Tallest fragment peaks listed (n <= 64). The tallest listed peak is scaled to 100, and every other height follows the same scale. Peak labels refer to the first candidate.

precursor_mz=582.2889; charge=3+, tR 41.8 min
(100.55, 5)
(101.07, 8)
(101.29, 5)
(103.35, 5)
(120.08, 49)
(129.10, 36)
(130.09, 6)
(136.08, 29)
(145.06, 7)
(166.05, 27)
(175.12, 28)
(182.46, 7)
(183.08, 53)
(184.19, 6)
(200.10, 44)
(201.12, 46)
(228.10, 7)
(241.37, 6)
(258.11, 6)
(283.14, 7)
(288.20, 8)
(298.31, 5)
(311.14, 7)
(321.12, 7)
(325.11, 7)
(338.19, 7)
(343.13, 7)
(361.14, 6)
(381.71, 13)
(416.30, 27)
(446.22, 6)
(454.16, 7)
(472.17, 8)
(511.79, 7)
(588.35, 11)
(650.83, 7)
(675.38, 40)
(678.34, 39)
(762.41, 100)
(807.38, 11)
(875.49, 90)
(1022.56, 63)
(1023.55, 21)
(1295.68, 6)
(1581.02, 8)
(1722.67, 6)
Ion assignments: 175.12 -> y1, 288.20 -> y2, 416.30 -> y3, 588.35 -> y5, 675.38 -> y6, 338.19 -> y6 2+, 762.41 -> y7, 381.71 -> y7 2+, 875.49 -> y8, 1022.56 -> y9, 511.79 -> y9 2+, 650.83 -> y11 2+, 200.10 -> b2, 183.08 -> b2-NH3, 145.06 -> GS internal, 201.12 -> LS internal, 283.14 -> YF-CO internal, 311.14 -> YF internal, 361.14 -> GSTD internal, 101.07 -> Q immonium, 120.08 -> F immonium, 136.08 -> Y immonium
Top hit: AQGSTDYFLSSGDKIR [confident]
Mods: none; Monoisotopic mass: 1743.8428 Da; Intensity explained: 72%; Cleavages seen: 10 of 15; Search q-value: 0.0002; Organism: Homo sapiens; Observed mass: 1743.845 Da; Stretches of unproven order: A1-Q2, G3-T5, D6-Y7, G12-D13

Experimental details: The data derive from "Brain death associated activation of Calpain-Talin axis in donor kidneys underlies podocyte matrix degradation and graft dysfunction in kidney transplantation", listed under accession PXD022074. The sample originates from Homo sapiens. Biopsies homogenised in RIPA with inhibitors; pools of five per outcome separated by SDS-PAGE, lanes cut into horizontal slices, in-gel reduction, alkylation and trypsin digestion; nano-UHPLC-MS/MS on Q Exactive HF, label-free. The protease used was trypsin. Tandem mass spectra were obtained on Q Exactive HF.